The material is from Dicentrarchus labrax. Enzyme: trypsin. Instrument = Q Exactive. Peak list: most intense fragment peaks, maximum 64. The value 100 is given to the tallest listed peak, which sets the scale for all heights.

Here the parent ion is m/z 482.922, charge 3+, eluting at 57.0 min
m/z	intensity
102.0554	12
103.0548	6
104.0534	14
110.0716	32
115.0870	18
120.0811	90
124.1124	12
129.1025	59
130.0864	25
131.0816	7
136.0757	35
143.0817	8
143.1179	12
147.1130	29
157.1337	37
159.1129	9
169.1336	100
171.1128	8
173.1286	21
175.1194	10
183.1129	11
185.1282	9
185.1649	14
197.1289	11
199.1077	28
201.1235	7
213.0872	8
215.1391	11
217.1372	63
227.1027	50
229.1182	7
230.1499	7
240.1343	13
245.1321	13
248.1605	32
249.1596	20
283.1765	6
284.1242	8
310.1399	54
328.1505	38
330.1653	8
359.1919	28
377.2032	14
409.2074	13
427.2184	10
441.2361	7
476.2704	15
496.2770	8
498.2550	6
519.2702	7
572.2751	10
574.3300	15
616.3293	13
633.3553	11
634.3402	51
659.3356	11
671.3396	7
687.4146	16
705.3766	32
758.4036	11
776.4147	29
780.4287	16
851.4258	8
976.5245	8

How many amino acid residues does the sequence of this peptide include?
14 amino acid residues.

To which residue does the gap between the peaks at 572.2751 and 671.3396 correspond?
With a residue mass of 99.0684, valine (V) matches the gap of 99.0645.

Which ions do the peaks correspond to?
147.1130 y1, 248.1605 y2, 377.2032 y3, 476.2704 y4, 634.3402 y6, 705.3766 y7, 776.4147 y8, 976.5245 y10, 245.1321 b2, 572.2751 b5, 671.3396 b6, 129.1025 y1-H2O, 130.0864 y1-NH3, 230.1499 y2-H2O, 359.1919 y3-H2O, 616.3293 y6-H2O, 758.4036 y8-H2O, 217.1372 a2, 310.1399 internal PET-H2O, 328.1505 internal PET, 330.1653 internal ETV, 427.2184 internal PETV, 498.2550 internal PETVA, 102.0554 immonium E, 104.0534 immonium M

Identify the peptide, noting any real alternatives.
  LMPETVAAGTVETK (prob. 99%)

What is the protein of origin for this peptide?
Mitochondrial glutamate carrier 1 (slc25a22a, A0A8P4G680), residues 159 to 172.

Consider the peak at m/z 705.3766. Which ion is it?
The ion at m/z 705.3766 is y7, corresponding to the last 7 residues (AGTVETK), charge 1+.

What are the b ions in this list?
b2, b5 and b6.